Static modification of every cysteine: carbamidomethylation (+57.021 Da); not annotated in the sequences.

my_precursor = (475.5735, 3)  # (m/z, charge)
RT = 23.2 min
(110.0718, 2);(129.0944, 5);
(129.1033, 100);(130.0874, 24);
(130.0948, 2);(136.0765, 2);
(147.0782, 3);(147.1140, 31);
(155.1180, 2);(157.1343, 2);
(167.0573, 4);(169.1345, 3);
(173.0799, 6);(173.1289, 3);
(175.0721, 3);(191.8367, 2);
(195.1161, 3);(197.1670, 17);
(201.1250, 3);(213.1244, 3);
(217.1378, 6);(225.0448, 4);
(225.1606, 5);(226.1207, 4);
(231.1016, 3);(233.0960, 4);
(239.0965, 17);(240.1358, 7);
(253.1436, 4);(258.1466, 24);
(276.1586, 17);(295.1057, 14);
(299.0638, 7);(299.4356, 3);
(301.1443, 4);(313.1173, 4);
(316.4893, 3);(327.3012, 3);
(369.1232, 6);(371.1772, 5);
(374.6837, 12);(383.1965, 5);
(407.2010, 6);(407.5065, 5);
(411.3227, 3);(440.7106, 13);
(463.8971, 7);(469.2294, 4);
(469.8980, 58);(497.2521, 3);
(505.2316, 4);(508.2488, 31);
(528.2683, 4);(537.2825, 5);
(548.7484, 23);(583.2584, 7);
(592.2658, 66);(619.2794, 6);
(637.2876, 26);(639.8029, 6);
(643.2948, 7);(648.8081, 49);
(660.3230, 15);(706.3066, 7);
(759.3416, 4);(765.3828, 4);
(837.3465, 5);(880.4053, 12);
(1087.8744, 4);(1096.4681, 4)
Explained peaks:
mz,ion
147.11,y1 +K
276.16,y2 +E
407.20,y3 +M
508.25,y4 +T
637.29,y5 +E
765.38,y6 +K
383.20,y6^2
880.41,y7 +D
440.71,y7^2
505.23,y8^2 +E
548.75,y9^2 +S
592.27,y10^2 +S
648.81,y11^2 +L
660.32,b6
639.80,b11^2
129.10,y1-18
130.09,y1-17
258.15,y2-18
619.28,y5-18
374.68,y6-17^2
583.26,y10-18^2
225.16,b2-17
528.27,b5-17
643.29,b6-17
469.90,parent-17^3
147.08,SS-28 internal
173.13,LS-28 internal
175.07,SS internal
201.13,LS internal
233.10,TM internal
Peptide call: KLSSEDKETMEK
How sure: 0.99
Molecular formula: C58H101N15O24S; Calculated monoisotopic mass: 1423.6865 Da; Precursor mass error: +8.6 ppm; Explained intensity: 74%; Taxon: Homo sapiens; Neutral mass: 1423.699 Da

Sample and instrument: Material from Homo sapiens was analysed. Fragmentation method: HCD.